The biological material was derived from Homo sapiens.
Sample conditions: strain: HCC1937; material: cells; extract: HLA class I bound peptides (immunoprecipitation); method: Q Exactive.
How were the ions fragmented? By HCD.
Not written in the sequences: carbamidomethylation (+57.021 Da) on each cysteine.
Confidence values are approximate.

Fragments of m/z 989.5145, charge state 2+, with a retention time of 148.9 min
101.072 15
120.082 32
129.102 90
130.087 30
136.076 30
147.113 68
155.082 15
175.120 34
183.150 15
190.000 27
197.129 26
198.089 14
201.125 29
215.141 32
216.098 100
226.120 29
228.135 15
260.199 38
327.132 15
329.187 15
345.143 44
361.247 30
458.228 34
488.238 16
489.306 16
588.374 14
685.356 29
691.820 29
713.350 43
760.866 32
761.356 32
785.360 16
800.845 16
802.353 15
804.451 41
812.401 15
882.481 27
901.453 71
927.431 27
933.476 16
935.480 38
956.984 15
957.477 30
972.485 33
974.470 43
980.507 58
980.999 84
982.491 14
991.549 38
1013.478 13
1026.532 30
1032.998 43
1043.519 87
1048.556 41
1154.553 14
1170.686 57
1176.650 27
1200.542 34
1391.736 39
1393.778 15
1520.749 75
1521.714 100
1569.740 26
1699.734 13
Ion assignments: 147.113 is y1 +K | 260.199 is y2 +L | 361.247 is y3 +T | 489.306 is y4 +Q | 588.374 is y5 +V | 804.451 is y7 +SE | 935.480 is y8 +M | 1048.556 is y9 +L | 1176.650 is y10 +K | 1391.736 is y12 +NT | 216.098 is b2 +NT | 345.143 is b3 +E | 458.228 is b4 +I | 802.353 is b7 +ENT | 1043.519 is b9 +KL | 129.102 is y1-H2O | 130.087 is y1-NH3 | 198.089 is b2-H2O | 327.132 is b3-H2O | 980.507 is precursor-H2O++ | 980.999 is precursor-NH3++ | 101.072 is Q immonium
Candidates:
  NTEIENTKLMSEVQTLK (prob. 99%)
Mods: none
Chemical formula: C83H144N22O31S
Calculated monoisotopic mass: 1977.0089 Da
Error: +2.8 ppm
Bonds covered: 13 of 16
Protein match: Tax1-binding protein 1 (TAX1BP1, Q86VP1)
Protein's organism: Homo sapiens
Observed mass: 1977.014 Da
Residues whose order the peaks leave open: N1-T2, N6-T7, S11-E12